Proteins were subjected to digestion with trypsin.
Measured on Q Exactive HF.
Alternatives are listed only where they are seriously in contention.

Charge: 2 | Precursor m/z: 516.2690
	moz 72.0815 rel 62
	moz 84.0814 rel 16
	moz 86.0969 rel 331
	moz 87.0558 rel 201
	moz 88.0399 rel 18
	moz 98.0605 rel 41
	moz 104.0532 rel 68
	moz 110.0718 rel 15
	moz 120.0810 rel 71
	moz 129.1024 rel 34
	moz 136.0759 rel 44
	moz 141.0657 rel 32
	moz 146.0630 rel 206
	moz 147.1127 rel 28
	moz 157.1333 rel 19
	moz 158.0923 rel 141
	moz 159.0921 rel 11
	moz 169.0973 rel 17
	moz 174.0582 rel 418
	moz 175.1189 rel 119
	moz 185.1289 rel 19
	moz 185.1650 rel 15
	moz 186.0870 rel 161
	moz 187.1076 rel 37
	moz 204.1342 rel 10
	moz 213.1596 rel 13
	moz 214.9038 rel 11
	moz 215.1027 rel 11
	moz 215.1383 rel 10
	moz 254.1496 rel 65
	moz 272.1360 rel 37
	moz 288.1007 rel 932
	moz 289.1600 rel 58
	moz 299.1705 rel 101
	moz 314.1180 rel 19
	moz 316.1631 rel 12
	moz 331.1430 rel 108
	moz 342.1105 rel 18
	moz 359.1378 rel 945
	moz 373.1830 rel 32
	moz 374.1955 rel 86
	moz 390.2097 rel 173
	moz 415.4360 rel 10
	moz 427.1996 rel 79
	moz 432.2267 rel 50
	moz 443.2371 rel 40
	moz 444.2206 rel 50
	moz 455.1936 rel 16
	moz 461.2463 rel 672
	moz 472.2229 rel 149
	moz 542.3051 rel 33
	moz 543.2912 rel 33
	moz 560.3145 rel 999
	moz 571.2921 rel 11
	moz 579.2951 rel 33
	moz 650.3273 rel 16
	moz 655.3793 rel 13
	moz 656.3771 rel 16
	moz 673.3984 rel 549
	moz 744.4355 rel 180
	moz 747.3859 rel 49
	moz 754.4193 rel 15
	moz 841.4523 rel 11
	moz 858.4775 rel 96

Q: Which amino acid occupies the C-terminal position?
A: Lysine (K)

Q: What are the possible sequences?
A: [Acetyl]-MNALIWNK, probability 90%

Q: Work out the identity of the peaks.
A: 560.3145 y4, 359.1378 b3, 288.1007 b2, 673.3984 y5, 174.0582 b1, 86.0969 L/I immonium, 146.0630 a1, 87.0558 N immonium, 744.4355 y6, 186.0870 int. NA, 472.2229 b4, 158.0923 int. NA-CO, 331.1430 a3, 299.1705 int. NAL, 858.4775 y7, 104.0532 M immonium, 129.1024 y1-H2O, 543.2912 y4-NH3, 542.3051 y4-H2O, 147.1127 y1, 185.1289 int. AL, 157.1333 int. AL-CO, 342.1105 b3-NH3, 455.1936 b4-NH3, 656.3771 y5-NH3, 84.0814 K-NH3 immonium, 841.4523 y7-NH3, 159.0921 W immonium

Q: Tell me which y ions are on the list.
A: y1, y4, y5, y6 and y7.